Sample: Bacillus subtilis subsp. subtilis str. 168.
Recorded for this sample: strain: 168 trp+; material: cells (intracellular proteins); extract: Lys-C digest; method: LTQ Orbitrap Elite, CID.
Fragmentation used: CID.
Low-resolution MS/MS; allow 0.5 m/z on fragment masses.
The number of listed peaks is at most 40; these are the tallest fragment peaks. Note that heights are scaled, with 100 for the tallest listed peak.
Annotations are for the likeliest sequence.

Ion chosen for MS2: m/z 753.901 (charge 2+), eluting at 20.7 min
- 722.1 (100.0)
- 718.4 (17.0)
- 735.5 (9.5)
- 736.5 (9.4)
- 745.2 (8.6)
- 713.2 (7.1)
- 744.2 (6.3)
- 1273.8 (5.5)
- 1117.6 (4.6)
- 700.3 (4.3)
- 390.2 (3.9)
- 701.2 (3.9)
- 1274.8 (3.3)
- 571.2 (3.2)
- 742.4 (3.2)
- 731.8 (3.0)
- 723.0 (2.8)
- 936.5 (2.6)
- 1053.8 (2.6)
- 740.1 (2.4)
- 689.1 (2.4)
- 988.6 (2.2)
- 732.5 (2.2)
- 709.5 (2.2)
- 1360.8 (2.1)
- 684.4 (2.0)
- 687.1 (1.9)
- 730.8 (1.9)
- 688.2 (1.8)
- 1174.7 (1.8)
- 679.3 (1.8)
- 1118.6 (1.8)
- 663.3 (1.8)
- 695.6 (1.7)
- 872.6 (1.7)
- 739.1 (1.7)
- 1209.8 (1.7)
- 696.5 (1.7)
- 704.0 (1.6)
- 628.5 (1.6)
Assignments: 745.2 -> p-H2O 2+, 1273.8 -> b12, 1117.6 -> b10, 390.2 -> y4, 1274.8 -> b12 13C, 571.2 -> b5, 742.4 -> b7, 936.5 -> y9, 988.6 -> b9, 1360.8 -> b13, 1174.7 -> b11, 1118.6 -> b10 13C
Matches:
* TRSLLGNM(+15.99)VEGVSK | fairly confident
Chemical formula: C62H111N19O22S
Backbone bonds with an ion: 7 of 13
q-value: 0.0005
Precursor neutral mass: 1505.787 Da